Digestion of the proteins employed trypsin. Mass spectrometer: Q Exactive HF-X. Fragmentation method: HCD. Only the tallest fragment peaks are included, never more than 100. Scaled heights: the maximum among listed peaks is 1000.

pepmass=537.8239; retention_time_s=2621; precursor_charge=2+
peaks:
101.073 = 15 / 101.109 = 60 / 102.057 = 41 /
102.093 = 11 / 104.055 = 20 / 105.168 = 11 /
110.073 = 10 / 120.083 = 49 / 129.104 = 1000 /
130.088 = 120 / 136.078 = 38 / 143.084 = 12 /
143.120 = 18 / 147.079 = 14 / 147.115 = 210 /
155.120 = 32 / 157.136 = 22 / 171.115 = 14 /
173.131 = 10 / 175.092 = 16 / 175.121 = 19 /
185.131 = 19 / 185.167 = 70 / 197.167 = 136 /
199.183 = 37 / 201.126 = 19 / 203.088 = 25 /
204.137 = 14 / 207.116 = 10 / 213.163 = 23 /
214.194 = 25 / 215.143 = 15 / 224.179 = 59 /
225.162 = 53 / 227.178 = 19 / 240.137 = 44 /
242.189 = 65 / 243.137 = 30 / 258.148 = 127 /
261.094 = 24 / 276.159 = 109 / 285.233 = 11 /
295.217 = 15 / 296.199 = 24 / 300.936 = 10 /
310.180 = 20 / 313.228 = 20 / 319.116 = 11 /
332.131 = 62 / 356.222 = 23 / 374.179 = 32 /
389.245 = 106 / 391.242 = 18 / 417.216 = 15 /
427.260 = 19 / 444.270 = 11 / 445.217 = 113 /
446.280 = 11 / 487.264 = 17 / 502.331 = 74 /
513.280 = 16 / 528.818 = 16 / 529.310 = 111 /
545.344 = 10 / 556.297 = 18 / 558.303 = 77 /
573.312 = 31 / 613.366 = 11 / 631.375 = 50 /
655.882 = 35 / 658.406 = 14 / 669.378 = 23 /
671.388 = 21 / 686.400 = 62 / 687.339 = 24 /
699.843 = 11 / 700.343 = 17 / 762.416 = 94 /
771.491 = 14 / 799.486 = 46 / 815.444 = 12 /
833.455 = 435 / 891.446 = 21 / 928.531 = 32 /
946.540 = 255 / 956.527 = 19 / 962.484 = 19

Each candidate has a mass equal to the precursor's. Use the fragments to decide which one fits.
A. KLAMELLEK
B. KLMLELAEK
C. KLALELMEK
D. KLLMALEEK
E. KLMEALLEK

A
A count of matched b and y ions gives 15 for A, 7 for B, 9 for C, 7 for D and 11 for E.

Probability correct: 99%
Peaks accounted for:
mz,ion
101.109,a1
102.057,immonium E
104.055,immonium M
129.104,y1-H2O
130.088,y1-NH3
147.115,y1
157.136,internal LA-CO
175.092,internal AM-CO
185.131,internal LA
199.183,internal LL-CO
203.088,internal AM
214.194,a2
215.143,internal EL-CO
224.179,b2-H2O
225.162,b2-NH3
227.178,internal LL
242.189,b2
243.137,internal EL
258.148,y2-H2O
261.094,internal ME
276.159,y2
285.233,a3
295.217,b3-H2O
296.199,b3-NH3
313.228,b3
332.131,internal AME
356.222,internal ELL
374.179,internal MEL
389.245,y3
391.242,b7-H2O²⁺
444.270,b4
445.217,internal LAME
487.264,internal MELL
502.331,y4
528.818,precursor-H2O²⁺
529.310,precursor-NH3²⁺
573.312,b5
613.366,y5-H2O
631.375,y5
658.406,a6
669.378,b6-NH3
686.400,b6
762.416,y6
771.491,a7
799.486,b7
815.444,y7-H2O
833.455,y7
928.531,b8
946.540,y8